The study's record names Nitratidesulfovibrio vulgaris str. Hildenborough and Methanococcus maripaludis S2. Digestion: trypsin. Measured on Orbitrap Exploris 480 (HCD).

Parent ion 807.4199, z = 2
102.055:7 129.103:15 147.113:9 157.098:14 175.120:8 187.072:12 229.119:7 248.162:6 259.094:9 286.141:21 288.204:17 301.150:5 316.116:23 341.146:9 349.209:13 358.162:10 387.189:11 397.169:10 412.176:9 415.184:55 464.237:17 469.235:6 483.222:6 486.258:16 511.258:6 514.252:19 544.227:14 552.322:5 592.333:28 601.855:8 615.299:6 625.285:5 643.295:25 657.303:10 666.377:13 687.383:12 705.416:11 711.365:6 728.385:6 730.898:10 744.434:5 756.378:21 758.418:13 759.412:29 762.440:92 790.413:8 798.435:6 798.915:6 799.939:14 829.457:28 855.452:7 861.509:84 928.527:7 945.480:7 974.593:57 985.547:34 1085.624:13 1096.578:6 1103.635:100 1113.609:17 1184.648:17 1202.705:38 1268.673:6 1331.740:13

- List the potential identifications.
  EATGAAQGVAAGNLDIR
Confidence: 99%

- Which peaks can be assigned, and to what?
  {"y1": 175.120, "y2": 288.204, "y6": 687.383, "y7": 758.418, "y8": 829.457, "y9": 928.527, "y10": 985.547, "y11": 1113.609, "y12": 1184.648, "y11-NH3": 1096.578, "b4-H2O": 341.146, "b6-H2O": 483.222, "a1": 102.055, "parent-NH3(2+)": 798.915}

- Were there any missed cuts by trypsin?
  Missed cleavages: none.

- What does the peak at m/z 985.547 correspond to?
  mz=985.547; ion=y10; description=the last 10 residues (GVAAGNLDIR), charge 1+

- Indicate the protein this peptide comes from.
  Methyl-accepting chemotaxis protein, putative (DVU_3035, Q726S1, Nitratidesulfovibrio vulgaris), residues 184 to 200.